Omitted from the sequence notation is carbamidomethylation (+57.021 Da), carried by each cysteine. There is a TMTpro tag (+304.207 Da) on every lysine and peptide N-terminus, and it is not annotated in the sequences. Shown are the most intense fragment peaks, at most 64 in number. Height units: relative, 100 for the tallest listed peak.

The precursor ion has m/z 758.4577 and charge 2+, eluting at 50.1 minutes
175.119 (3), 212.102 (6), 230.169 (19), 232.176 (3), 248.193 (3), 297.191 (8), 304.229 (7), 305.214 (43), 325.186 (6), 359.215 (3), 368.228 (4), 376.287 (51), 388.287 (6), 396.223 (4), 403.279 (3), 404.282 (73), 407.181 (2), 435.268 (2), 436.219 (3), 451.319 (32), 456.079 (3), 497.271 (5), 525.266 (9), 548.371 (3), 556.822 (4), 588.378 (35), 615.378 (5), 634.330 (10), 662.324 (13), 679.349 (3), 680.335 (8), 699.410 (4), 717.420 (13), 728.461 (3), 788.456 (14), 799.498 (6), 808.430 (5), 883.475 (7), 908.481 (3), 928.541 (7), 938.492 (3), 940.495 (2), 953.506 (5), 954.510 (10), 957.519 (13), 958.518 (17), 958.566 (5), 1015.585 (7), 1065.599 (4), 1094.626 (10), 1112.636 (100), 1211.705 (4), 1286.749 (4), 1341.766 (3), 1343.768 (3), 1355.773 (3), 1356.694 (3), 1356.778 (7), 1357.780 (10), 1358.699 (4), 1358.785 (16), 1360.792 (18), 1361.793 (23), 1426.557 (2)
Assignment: VPGGLAEHK, probability 99%
Backbone bonds with an ion: 8 of 8
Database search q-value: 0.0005
From protein: Decorin (DCN, P07585)
Protein positions: 284-292
Matched peaks: [(451.319, "y1"), (588.378, "y2"), (717.420, "y3"), (788.456, "y4"), (958.566, "y6"), (1015.585, "y7"), (1112.636, "y8"), (556.822, "y8^2"), (404.282, "b1"), (615.378, "b4"), (728.461, "b5"), (799.498, "b6"), (928.541, "b7"), (1065.599, "b8"), (699.410, "y3-H2O"), (1094.626, "y8-H2O"), (376.287, "a1"), (212.102, "internal PGG"), (325.186, "internal PGGL"), (396.223, "internal PGGLA"), (525.266, "internal PGGLAE"), (305.214, "tag ion")]

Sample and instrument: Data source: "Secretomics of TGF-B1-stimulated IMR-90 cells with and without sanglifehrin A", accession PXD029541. Derived from Homo sapiens. Conditioned medium (secretome) of IMR-90 fibroblasts; trypsin digestion, TMT labelling, pooling and fractionation; LC-MS/MS on an Orbitrap Fusion Lumos. The sample: strain: IMR-90; material: lung fibroblast culture supernatant (secretome); method: TMT multiplexed, Orbitrap Fusion Lumos; extract: tryptic peptides. Digestion was done with trypsin.